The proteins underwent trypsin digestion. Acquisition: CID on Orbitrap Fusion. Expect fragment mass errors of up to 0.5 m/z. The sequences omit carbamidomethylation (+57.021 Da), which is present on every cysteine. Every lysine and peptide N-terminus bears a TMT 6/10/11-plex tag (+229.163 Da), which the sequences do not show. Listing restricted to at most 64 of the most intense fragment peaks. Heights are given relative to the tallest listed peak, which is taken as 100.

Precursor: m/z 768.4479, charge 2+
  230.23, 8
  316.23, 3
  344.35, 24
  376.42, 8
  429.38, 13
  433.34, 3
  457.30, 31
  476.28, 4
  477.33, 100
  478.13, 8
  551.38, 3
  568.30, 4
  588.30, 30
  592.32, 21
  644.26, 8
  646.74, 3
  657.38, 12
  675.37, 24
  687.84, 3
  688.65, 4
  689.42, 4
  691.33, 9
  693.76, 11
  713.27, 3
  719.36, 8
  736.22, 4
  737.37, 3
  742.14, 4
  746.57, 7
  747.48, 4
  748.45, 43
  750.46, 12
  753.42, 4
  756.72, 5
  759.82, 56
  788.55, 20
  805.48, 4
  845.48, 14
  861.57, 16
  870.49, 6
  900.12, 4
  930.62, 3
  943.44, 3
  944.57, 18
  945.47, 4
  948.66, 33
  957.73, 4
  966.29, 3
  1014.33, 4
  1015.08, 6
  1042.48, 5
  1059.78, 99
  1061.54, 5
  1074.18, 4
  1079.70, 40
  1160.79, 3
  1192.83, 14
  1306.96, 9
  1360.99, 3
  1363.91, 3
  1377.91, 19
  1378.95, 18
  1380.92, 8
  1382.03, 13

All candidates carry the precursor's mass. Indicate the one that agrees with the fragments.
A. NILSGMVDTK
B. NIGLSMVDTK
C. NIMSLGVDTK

NIMSLGVDTK, option C. Matching b and y ions: 14 for A, 12 for B and 18 for C.

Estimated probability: 99%
Peak identities:
376.42: y(1)
477.33: y(2)
592.32: y(3)
691.33: y(4)
748.45: y(5)
861.57: y(6)
948.66: y(7)
1079.70: y(8)
1192.83: y(9)
344.35: b(1)
457.30: b(2)
588.30: b(3)
675.37: b(4)
788.55: b(5)
845.48: b(6)
944.57: b(7)
1059.78: b(8)
930.62: y(7)-18
1061.54: y(8)-18
657.38: b(4)-18
1042.48: b(8)-17
316.23: a(1)
429.38: a(2)
759.82: parent-18^2
478.13: y(2)+i
945.47: b(7)+i